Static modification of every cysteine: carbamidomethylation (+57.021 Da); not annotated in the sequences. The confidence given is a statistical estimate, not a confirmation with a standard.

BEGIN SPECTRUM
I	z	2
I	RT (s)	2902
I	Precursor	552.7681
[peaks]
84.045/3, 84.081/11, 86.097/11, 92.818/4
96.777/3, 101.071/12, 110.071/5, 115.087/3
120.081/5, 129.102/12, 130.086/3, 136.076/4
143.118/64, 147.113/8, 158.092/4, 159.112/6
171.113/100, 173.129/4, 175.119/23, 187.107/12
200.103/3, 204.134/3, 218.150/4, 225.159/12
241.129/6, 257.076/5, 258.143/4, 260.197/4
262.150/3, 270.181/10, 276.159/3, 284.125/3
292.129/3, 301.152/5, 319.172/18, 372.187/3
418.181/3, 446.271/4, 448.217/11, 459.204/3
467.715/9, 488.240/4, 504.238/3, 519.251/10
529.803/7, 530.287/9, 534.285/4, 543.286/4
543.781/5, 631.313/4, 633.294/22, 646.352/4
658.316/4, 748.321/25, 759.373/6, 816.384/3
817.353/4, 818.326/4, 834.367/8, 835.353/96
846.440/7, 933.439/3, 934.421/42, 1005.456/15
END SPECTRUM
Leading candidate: VAVSDNAQ(deam)GSR
How sure: secure
Modifications: deamidation on Q8
Molecular formula: C43H73N15O19
Monoisotopic mass: 1103.5207 Da
Bond coverage: 10 of 10
Measured neutral mass: 1103.522 Da
Residues the ladder does not order: none
Labelled peaks: y1 = 175.119 | y2 = 262.150 | y3 = 319.172 | y4 = 448.217 | y5 = 519.251 | y6 = 633.294 | y7 = 748.321 | y8 = 835.353 | y8^2+ = 418.181 | y9 = 934.421 | y9^2+ = 467.715 | y10 = 1005.456 | b2 = 171.113 | b3 = 270.181 | y1-17 = 158.092 | y8-17 = 818.326 | y9-17^2+ = 459.204 | a2 = 143.118 | internal VS-28 = 159.112 | internal VS = 187.107 | internal AVS = 258.143

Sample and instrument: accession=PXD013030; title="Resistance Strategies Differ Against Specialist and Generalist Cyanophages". The sample: organism: Synechococcus; treatment: cyanophage infection. Digestion protease: trypsin. For these measurements the instrument was Q Exactive and fragmentation was done by HCD.